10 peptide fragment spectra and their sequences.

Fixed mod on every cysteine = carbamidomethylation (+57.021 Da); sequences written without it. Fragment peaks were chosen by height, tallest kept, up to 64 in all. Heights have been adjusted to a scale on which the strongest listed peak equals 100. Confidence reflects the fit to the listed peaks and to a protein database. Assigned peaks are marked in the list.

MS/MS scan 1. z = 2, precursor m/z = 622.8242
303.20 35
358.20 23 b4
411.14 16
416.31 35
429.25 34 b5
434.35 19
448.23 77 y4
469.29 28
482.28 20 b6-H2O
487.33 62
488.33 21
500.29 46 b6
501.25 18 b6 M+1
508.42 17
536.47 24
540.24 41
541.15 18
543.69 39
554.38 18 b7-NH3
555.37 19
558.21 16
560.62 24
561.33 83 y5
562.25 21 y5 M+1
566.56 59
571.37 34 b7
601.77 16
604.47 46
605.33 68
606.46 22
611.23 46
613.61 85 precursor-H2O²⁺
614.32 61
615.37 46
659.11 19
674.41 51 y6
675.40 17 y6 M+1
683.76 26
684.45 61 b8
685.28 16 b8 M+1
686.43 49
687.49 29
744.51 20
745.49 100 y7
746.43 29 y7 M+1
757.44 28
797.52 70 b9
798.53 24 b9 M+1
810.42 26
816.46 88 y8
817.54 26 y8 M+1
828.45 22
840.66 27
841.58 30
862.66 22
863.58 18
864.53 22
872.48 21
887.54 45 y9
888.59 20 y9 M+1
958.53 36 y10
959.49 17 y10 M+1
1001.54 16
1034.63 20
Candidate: ASQAAAALLDADK, probability 0.99
Monoisotopic mass: 1243.6408 Da
Mass error: -5.6 ppm
Cleavages seen: 7 of 12
Protein match: NAD(P)-binding domain-containing protein (CHLRE_06g269050v5, A0A2K3DN68)

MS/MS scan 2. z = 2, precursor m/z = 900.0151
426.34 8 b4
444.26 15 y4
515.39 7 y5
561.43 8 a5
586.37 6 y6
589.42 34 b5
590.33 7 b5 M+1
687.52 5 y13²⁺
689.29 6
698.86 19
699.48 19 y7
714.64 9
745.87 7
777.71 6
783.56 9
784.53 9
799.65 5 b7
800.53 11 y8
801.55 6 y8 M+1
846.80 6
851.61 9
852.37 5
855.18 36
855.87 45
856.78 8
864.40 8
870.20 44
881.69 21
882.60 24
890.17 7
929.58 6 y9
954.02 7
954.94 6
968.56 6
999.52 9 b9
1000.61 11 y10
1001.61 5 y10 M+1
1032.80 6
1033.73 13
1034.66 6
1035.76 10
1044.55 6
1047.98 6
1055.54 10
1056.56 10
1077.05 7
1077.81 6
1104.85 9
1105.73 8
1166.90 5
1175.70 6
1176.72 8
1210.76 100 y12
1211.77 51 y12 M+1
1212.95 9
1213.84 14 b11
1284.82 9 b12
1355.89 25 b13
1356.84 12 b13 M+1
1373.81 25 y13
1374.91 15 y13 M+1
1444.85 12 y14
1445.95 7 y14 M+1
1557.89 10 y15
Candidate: KLLAYPLAETLAAPEAK, probability 0.99
Monoisotopic mass: 1798.0240 Da
Mass error: -4.7 ppm
Cleavages seen: 11 of 16
Protein match: glutamate--tRNA ligase (CHLRE_07g313700v5, A0A2K3DII9)

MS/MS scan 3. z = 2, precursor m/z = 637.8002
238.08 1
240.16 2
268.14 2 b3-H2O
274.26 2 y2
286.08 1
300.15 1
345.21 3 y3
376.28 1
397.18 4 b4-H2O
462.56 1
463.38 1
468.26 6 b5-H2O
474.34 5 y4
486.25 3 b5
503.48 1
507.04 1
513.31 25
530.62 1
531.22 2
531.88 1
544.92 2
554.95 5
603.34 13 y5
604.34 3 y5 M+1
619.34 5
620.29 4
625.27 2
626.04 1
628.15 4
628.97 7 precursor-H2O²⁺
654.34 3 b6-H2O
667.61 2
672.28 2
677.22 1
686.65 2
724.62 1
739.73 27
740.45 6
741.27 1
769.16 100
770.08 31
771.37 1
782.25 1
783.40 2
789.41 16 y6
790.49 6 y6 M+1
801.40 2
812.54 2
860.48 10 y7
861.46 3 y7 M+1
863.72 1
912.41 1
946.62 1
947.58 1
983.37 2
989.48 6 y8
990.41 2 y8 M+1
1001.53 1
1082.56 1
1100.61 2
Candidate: EGVEAWEEAVR, probability 0.99
Monoisotopic mass: 1273.5939 Da
Mass error: -6.3 ppm
Cleavages seen: 7 of 10
Protein match: tRNA-dihydrouridine(47) synthase [NAD(P)(+)] (CHLRE_10g423400v5, A0A2K3D9C3)

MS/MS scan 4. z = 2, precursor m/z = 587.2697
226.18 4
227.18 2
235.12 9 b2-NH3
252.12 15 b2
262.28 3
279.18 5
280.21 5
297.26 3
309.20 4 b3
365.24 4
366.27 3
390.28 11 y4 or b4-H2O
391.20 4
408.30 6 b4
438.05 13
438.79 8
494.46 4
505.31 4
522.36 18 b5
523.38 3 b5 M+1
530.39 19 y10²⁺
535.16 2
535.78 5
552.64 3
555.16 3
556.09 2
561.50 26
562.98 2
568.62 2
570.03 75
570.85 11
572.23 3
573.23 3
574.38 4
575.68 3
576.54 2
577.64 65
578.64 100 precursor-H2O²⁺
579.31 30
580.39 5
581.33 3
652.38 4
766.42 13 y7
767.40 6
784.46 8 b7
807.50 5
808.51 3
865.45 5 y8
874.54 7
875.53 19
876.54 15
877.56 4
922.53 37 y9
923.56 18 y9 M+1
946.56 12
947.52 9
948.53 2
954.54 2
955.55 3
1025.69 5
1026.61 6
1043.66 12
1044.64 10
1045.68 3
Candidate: NHGVNFDASGR, probability 0.99
Monoisotopic mass: 1172.5323 Da
Mass error: -6.3 ppm
Cleavages seen: 6 of 10
Protein match: RRM domain-containing protein (CHLRE_10g462250v5, A0A2K3DBZ4)

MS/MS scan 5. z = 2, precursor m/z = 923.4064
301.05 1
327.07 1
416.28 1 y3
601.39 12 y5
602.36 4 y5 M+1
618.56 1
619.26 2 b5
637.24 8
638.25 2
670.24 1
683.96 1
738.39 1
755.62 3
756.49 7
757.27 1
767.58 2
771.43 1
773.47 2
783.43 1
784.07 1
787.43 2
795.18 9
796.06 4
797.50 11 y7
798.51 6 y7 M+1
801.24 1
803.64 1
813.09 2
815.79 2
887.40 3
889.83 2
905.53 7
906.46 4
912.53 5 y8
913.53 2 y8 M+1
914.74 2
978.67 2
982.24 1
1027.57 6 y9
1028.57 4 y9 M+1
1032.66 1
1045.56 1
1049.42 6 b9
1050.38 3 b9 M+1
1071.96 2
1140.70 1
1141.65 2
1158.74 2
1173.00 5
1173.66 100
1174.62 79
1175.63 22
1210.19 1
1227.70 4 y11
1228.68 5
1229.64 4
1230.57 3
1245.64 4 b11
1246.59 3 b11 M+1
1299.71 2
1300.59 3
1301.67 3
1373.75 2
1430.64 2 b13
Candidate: SWDDDSLDDPVGQQLR, probability 0.90
Monoisotopic mass: 1844.8177 Da
Mass error: -10.5 ppm
Cleavages seen: 6 of 15
Protein match: 26S proteasome complex subunit SEM1 (CHLRE_06g263750v5, A0A2K3DMU9)

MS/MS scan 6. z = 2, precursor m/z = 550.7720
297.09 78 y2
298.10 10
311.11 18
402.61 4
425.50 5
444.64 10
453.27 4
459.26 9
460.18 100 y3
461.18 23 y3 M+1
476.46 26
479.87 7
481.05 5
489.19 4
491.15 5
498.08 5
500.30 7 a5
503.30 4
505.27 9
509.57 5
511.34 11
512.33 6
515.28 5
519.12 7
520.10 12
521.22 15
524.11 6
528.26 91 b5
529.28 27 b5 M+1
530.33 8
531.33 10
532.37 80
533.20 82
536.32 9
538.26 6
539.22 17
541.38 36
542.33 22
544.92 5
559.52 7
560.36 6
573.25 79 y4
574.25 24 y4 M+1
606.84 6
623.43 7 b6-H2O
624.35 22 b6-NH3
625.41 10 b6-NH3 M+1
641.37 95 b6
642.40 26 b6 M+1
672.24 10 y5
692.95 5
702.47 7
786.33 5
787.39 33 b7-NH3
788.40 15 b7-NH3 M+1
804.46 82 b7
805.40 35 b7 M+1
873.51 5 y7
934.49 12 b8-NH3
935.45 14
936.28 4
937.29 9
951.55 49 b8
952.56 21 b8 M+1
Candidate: NLSNVLYFM, probability 0.99
Monoisotopic mass: 1099.5372 Da
Mass error: -7.1 ppm
Cleavages seen: 6 of 8
Protein match: Argonaute-like protein (CHLRE_04g214250v5, A0A2K3DTU5)

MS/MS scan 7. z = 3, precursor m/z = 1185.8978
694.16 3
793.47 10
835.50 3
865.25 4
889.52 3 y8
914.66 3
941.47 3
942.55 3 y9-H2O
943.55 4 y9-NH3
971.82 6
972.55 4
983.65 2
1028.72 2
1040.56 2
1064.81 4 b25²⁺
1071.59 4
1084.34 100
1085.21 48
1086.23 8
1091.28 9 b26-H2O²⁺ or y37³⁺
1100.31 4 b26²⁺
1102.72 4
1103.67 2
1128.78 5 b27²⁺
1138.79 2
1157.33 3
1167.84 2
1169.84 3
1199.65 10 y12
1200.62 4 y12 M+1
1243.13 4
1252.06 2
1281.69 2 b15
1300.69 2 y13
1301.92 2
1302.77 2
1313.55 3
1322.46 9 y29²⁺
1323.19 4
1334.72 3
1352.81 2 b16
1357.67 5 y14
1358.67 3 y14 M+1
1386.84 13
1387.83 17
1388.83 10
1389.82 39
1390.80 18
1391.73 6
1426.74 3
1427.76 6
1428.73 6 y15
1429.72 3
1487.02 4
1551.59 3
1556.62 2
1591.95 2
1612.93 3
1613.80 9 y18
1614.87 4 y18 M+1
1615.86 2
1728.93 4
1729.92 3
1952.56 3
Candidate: AVDGLGAGGSKPAAEAPAAHVDGGAAGTPAAAGEEEAAQR, probability 0.90
Monoisotopic mass: 3554.6986 Da
Mass error: -7.6 ppm
Cleavages seen: 9 of 39
Protein match: Xrn1 N-terminal domain-containing protein (CHLRE_03g152100v5, A0A2K3DVR7)

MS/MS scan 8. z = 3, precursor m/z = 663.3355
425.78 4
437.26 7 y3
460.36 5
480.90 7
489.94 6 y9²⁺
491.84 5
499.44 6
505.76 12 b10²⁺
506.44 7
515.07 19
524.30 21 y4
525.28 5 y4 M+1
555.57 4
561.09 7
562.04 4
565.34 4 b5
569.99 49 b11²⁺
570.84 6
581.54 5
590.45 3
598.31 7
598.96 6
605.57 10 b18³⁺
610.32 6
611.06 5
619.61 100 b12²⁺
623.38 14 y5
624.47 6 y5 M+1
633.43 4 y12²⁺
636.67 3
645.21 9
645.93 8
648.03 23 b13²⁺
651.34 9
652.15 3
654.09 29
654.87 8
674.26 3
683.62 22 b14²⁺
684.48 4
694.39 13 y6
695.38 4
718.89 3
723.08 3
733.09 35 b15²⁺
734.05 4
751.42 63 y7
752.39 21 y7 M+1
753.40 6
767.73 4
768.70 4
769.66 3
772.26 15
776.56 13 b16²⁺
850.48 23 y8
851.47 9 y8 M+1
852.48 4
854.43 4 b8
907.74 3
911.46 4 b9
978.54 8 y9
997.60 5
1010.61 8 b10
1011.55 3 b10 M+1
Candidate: DKAHLSAMGVQVGAVSFDR, probability 0.99
Monoisotopic mass: 1986.9945 Da
Mass error: -5.0 ppm
Cleavages seen: 12 of 18
Protein match: Dihydrolipoyl dehydrogenase (CHLRE_01g016514v5, A0A2K3E5S1)

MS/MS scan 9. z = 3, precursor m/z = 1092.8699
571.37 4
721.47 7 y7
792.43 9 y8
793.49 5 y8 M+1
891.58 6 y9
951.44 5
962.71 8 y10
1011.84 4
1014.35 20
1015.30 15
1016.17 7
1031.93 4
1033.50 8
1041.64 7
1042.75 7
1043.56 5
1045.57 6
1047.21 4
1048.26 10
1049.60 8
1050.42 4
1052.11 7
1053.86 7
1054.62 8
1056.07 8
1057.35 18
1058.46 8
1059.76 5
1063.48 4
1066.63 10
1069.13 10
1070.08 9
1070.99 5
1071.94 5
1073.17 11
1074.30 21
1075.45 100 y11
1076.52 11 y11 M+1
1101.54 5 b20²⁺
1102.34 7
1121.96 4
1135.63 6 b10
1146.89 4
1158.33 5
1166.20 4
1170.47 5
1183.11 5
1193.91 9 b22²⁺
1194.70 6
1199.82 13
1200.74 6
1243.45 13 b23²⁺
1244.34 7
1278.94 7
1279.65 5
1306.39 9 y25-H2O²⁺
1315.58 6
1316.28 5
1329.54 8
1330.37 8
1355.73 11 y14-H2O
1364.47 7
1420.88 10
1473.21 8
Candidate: YDIGAQPVQYGQYTGDFANLLAVATSLSASR, probability 0.90
Monoisotopic mass: 3275.6099 Da
Mass error: -6.7 ppm
Cleavages seen: 6 of 30
Protein match: ADP-ribosylhydrolase ARH3 (CHLRE_07g353230v5, A0A2K3DLI2)

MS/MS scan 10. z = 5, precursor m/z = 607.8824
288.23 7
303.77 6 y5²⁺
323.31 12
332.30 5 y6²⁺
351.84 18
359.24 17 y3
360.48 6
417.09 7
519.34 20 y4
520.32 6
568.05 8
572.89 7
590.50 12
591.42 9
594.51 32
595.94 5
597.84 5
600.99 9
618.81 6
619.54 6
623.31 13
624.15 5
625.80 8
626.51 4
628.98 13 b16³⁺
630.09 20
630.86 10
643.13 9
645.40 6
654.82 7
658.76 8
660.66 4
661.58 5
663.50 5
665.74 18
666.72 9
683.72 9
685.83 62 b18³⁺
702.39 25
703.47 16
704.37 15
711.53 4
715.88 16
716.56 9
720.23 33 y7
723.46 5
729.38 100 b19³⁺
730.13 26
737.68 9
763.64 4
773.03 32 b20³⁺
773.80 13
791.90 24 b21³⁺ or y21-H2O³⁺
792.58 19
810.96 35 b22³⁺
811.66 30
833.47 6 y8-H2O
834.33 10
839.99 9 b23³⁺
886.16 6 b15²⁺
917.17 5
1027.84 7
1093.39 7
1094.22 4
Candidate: ASEDELQKEKECVSHLIGMMGGSCALR, probability 0.99
Monoisotopic mass: 3034.3980 Da
Mass error: -7.4 ppm
Cleavages seen: 9 of 26
Protein match: malate dehydrogenase (NADP(+)) (NADP-mdh, Q9FNS5)

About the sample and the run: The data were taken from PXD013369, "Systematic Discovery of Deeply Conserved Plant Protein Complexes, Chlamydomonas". Species: Chlamydomonas reinhardtii. Recorded for this sample: run type: fraction series; strain: UTEX 2337 (cell wall-less); material: whole cells; extract: nuclear extract (CelLytic PN kit); method: size exclusion fractionation (BioSep-SEC-s4000), Orbitrap Fusion; fraction: 34. Protease used: trypsin. Fragments were measured at unit resolution, so match them within 0.5 m/z.